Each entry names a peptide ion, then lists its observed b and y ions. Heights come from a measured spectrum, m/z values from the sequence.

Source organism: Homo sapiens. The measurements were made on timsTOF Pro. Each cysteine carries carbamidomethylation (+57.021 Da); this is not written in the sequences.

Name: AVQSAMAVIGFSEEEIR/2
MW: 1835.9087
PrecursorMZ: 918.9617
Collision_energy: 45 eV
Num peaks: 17
299.171 26 b3+
386.203 66 b4+
457.241 19 b5+
588.281 32 b6+
659.318 21 b7+
675.331 33 y5+
758.387 47 b8+
762.363 16 y6+
871.471 21 b9+
909.431 50 y7+
966.453 100 y8+
1079.537 52 y9+
1178.605 31 y10+
1249.642 42 y11+
1380.683 18 y12+
1451.720 3 y13+
1538.752 12 y14+

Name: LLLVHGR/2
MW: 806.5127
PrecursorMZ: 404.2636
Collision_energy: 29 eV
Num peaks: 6
227.175 23 b2+
232.140 24 y2+
369.199 58 y3+
468.268 100 y4+
581.352 35 y5+
694.436 23 y6+

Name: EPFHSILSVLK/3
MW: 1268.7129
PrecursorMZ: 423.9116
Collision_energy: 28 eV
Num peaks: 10
260.197 90 y2+
359.265 53 y3+
446.297 100 y4+
511.230 65 b4+
522.316 81 y9++
559.381 68 y5+
598.262 73 b5+
711.346 71 b6+
759.497 31 y7+
1043.625 54 y9+

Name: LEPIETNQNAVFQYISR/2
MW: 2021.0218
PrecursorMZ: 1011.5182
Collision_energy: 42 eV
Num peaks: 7
262.151 62 y2+
453.271 73 b4+
813.425 100 y6+
1110.543 50 b10+
1225.632 38 y10+
1440.723 36 y12+
1569.766 89 y13+